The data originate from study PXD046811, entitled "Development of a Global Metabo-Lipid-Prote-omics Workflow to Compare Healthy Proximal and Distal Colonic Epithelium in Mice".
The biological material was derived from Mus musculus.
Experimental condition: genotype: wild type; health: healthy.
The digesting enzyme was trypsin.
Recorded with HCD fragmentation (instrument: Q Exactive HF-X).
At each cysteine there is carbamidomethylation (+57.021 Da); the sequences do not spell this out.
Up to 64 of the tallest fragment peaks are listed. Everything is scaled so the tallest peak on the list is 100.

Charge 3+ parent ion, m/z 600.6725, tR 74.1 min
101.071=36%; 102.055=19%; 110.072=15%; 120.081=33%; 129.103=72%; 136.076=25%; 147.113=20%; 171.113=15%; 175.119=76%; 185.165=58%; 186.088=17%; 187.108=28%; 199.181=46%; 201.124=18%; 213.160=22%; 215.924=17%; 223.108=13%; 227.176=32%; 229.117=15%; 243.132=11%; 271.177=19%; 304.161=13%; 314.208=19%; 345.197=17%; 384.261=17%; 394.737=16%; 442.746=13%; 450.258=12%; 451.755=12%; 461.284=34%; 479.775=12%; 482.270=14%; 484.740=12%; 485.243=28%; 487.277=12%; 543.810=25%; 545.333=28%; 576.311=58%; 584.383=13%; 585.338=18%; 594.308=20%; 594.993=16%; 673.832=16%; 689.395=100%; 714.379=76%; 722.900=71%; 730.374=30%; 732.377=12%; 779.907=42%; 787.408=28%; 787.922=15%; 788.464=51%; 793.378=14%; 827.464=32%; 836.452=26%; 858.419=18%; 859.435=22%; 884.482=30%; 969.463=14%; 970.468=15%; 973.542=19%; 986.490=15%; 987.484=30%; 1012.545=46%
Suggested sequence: SREVLELGQVLDTGKR
Assignment confidence: very strong
Runners-up: nothing close
PTMs: none | Elemental formula: C76H134N24O26 | Calculated mass: 1798.9901 Da | Share of listed intensity explained: 38% | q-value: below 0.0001 | Protein match: Protein canopy homolog 4 (Cnpy4, Q8BQ47) | Location: 64-79 | Organism: Mus musculus | Observed mass: 1798.996 Da | Order not fixed by the main ion series: S1-L5, T13-K15
Explained peaks: 101.071 -> imm Q, 102.055 -> imm E, 175.119 -> y1, 345.197 -> y6^2, 394.737 -> y7^2, 442.746 -> b8^2, 461.284 -> y4, 487.277 -> y9^2, 576.311 -> y5, 585.338 -> b5, 594.993 -> precursor-NH3^3, 689.395 -> y6, 714.379 -> b6, 788.464 -> y7, 827.464 -> b7, 884.482 -> b8, 973.542 -> y9, 1012.545 -> b9